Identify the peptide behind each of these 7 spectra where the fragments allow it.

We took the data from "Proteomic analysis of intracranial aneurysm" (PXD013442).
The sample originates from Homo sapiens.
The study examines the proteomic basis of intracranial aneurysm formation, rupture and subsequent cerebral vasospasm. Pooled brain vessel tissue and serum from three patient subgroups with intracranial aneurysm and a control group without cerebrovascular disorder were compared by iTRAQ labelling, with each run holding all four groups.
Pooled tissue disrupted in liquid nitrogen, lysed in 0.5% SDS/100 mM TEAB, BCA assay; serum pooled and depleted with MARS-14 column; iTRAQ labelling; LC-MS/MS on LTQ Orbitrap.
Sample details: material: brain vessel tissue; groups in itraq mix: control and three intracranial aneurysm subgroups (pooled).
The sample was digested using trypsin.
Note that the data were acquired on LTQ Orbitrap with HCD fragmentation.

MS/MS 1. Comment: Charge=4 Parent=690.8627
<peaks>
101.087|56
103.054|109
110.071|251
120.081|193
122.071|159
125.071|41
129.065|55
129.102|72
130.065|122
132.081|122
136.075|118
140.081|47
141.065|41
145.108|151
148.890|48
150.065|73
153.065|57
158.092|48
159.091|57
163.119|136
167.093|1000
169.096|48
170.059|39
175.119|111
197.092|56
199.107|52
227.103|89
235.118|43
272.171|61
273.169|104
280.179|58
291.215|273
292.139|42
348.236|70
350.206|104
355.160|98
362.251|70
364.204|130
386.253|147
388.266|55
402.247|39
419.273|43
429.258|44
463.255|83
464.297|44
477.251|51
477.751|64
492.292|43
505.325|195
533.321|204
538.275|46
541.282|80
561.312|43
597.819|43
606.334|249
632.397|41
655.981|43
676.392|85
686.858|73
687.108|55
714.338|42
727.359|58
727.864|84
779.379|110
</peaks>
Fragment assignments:
ion	m/z
Imm-H	110.071
Imm-F	120.081
Imm-Y	136.075
whole tag	145.108
y1-17	158.092
y1	175.119
b1	273.169
internal PEQ	355.160
b4^2+	364.204
b2	386.253
b6^2+	477.251
a3	505.325
b3	533.321
b7^2+	541.282
b8^2+	597.819
y12^2+	727.359
y12^2+ 13C	727.864
y7	779.379
Suggested sequence: (itraq4)-QLFH(cam)PEQLITGK(itraq4)EDAANNYAR
Confidence: 0.70
Neutral mass: 2759.422 Da

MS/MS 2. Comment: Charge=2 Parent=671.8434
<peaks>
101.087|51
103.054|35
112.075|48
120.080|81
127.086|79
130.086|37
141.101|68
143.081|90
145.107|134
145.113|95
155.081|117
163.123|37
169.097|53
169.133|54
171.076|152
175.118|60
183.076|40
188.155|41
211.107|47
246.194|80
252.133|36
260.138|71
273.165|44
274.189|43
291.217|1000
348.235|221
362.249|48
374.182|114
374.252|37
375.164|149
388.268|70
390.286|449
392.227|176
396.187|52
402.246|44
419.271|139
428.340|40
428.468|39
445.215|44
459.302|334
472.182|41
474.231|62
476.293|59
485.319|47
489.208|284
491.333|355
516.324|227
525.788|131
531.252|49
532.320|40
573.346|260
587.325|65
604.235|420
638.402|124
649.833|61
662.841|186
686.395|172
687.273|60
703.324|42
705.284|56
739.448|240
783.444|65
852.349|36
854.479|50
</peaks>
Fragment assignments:
ion	m/z
Imm-F	120.080
b1	260.138
y1-17	274.189
y1	291.217
b2	375.164
y2	390.286
b3-17	472.182
b3	489.208
y3	491.333
b4	604.235
y4	638.402
parent-18^2+	662.841
b5-18	687.273
b5	705.284
y5	739.448
b6	852.349
y6	854.479
Suggested sequence: (itraq4)-N(deam)DNDTFTVK(itraq4)
Confidence: 0.85
Mods: an iTRAQ 4-plex tag on the N-terminus, deamidation on N1 and an iTRAQ 4-plex tag on K9 | Formula: C52[13C]6H91N13[15N]2O21 | Mass error: +5.0 ppm | Neutral mass: 1341.672 Da

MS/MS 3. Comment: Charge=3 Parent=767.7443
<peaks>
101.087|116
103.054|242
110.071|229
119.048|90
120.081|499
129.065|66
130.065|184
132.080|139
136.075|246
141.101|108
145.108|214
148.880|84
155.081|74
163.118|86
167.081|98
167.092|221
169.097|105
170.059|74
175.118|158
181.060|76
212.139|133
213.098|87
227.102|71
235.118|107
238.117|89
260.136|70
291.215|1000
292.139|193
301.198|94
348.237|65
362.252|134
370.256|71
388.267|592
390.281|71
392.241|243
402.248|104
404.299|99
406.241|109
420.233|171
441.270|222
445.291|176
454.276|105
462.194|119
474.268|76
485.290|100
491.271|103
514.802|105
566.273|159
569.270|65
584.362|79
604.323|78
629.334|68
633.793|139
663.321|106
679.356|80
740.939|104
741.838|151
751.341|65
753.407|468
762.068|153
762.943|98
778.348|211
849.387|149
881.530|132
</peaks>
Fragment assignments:
ion	m/z
Imm-F	120.081
whole tag	145.108
y1	175.118
a3	392.241
b3	420.233
y8^2+	441.270
y4	485.290
b4	491.271
y9^2+	514.802
y5	584.362
b6	663.321
b7	778.348
b8	849.387
y8	881.530
Suggested sequence: (itraq4)-AGFAGDDAPRAVFPSIVGRPR with an M+1 precursor
Confidence: 0.90
Mods: an iTRAQ 4-plex tag on the N-terminus | Formula: C100[13C]3H162N31[15N]O28 | Neutral mass: 2300.211 Da (M+1 peak)

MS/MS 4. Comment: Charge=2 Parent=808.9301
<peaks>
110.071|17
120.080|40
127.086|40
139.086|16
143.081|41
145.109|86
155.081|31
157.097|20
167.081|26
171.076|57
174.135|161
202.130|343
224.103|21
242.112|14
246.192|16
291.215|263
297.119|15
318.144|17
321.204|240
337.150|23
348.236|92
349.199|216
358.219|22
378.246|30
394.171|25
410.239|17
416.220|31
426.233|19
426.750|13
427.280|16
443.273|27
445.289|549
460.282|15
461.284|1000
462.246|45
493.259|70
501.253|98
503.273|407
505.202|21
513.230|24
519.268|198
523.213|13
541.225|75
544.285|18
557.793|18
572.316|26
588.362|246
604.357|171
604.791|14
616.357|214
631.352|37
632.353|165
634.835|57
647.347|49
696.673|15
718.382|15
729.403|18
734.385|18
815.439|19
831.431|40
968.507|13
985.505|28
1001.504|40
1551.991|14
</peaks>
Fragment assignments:
ion	m/z
Imm-F	120.080
internal PG-28	127.086
internal P(ox)G-28	143.081
whole tag	145.109
internal PG	155.081
internal P(ox)G	171.076
a1	174.135
b1	202.130
internal GPS-18	224.103
internal GPS	242.112
y1	291.215
internal FP(ox)G	318.144
a2	321.204
y2	348.236
b2	349.199
y7^2+	416.220
y3-18	443.273
y3	461.284
b3	462.246
y9^2+	493.259
b4-18	501.253
b4	519.268
internal PSGEP(ox)G	541.225
y4-18	572.316
a5	604.357
b5	632.353
y12^2+	634.835
y5	647.347
b6	729.403
y6	734.385
y7	831.431
y9	985.505
Suggested sequence: (itraq4)-GFP(ox)GLPGPSGEP(ox)GK(itraq4)
Confidence: 0.55
Lower-ranked matches: (itraq4)-GFPGLP(ox)GPSGEP(ox)GK(itraq4) (confidence 0.20)
Too few site-determining ions to place the modification firmly.
Neutral mass: 1615.846 Da

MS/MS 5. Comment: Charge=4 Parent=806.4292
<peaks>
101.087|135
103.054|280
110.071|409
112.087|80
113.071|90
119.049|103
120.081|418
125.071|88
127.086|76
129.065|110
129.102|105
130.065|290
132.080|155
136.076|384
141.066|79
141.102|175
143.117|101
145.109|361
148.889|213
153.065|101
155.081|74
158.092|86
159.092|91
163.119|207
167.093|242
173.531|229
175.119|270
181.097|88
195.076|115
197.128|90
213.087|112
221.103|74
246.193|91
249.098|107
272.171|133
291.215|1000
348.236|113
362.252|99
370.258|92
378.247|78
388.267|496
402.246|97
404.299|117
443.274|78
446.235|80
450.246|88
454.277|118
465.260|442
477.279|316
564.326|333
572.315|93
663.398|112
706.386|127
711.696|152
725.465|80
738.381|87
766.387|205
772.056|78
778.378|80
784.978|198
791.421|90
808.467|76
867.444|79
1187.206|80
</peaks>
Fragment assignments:
ion	m/z
Imm-H	110.071
Imm-Y	136.076
whole tag	145.109
y1	291.215
b3	450.246
y2	465.260
y3	564.326
internal PSK(itraq4)D	572.315
y4	663.398
b6	766.387
Suggested sequence: (itraq4)-YAATSQVLLPSK(itraq4)DVMQGTDEHVVC(pam)K(itraq4)
Confidence: 0.40
Neutral mass: 3221.688 Da

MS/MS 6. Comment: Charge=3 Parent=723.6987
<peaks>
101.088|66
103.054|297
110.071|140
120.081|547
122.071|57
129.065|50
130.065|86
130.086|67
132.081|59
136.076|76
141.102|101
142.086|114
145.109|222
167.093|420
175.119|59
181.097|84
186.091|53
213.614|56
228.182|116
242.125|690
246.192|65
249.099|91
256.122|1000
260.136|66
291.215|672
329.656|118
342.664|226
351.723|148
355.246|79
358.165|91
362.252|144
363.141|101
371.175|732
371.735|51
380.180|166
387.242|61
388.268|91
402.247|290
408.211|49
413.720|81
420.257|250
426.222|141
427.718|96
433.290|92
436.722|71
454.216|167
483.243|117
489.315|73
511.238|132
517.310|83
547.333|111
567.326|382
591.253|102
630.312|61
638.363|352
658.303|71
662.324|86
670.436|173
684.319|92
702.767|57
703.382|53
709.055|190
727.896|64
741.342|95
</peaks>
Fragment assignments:
ion	m/z
Imm-H	110.071
Imm-F	120.081
whole tag	145.109
b3^2+	256.122
b1	260.136
y1	291.215
b4^2+	329.656
b5-18^2+	371.175
b5^2+	380.180
y2-18	402.247
y2	420.257
b6-18^2+	427.718
b6^2+	436.722
a3	483.243
b3	511.238
y3	567.326
a4	630.312
y4	638.363
b4	658.303
b5-18	741.342
Suggested sequence: (itraq4)-DGH(cam)FTLFAPTNEAFEK(itraq4)
Confidence: 0.70
Neutral mass: 2168.074 Da

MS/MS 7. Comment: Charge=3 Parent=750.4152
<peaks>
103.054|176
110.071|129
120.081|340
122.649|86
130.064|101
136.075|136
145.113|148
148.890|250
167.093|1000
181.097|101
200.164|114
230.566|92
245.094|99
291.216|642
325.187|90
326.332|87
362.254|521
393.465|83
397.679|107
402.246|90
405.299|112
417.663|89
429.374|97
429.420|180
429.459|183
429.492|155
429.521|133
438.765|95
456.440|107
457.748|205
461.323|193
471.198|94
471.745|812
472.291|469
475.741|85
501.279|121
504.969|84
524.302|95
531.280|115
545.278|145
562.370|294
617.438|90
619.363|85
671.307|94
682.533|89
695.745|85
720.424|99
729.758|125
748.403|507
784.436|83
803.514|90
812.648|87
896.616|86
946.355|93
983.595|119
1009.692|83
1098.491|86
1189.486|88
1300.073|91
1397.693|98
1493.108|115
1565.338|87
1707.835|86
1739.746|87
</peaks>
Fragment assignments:
ion	m/z
Imm-H	110.071
Imm-F	120.081
internal PM(ox)	245.094
y1	291.216
y2	362.254
y3	461.323
internal FEH(cam)	471.198
b6^2+	471.745
b3	472.291
y8^2+	524.302
b7^2+	545.278
y4	562.370
b4	619.363
b5	748.403
y6	803.514
Suggested sequence: (itraq4)-VLDFEH(cam)FLPM(ox)LQTVAK(itraq4)
Confidence: 0.65
Lower-ranked matches: (itraq4)-VLDFEH(cam)FLP(ox)MLQTVAK(itraq4) (confidence 0.10)
Too few site-determining ions to place the modification firmly.
Neutral mass: 2248.224 Da